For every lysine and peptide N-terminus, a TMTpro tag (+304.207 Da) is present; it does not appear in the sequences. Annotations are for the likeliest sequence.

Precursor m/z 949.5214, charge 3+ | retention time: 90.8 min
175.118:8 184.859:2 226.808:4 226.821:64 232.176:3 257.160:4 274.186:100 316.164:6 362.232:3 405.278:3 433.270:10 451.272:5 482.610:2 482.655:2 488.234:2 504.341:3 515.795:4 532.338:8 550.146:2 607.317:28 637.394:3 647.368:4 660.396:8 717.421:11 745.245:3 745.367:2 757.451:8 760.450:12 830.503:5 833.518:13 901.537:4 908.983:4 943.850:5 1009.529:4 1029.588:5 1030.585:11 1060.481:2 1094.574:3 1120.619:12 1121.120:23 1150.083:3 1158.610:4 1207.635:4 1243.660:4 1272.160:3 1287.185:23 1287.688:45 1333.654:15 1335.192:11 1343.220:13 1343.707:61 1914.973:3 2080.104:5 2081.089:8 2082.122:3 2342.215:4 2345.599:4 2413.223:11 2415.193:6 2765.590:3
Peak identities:
y1 +R 175.118
y2 +V 274.186
y5 +FAD 607.317
y12 1333.654
y16 2+ 908.983
y22 2+ 1207.635
b1 +G 362.232
b2 +A 433.270
b3 +V 532.338
b4 +Q 660.396
b5 +G 717.421
b6 +I 830.503
b7 +A 901.537
b8 +E 1030.585
b12 2+ 757.451
b19 2+ 1120.619
b22 2+ +FAD 1287.185
y2-NH3 257.160
a2 405.278
a3 504.341
parent-NH3 3+ 943.850
b19 2+ 13C 1121.120
b22 2+ 13C 1287.688
Peptide call: GAVQGIAELITRPGLMNVDFADVR
Assignment confidence: firm
Alternative assignments: none
Calculated monoisotopic mass: 2845.5445 Da
Precursor mass error: -0.7 ppm
Cleavages seen: 12 of 23
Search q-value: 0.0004
Precursor neutral mass: 2845.542 Da
Order not shown by the fragments: L9-R12, P13-D19, F20-D22

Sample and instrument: The peptides come from proteins digested with trypsin. Spectra from Orbitrap Fusion Lumos.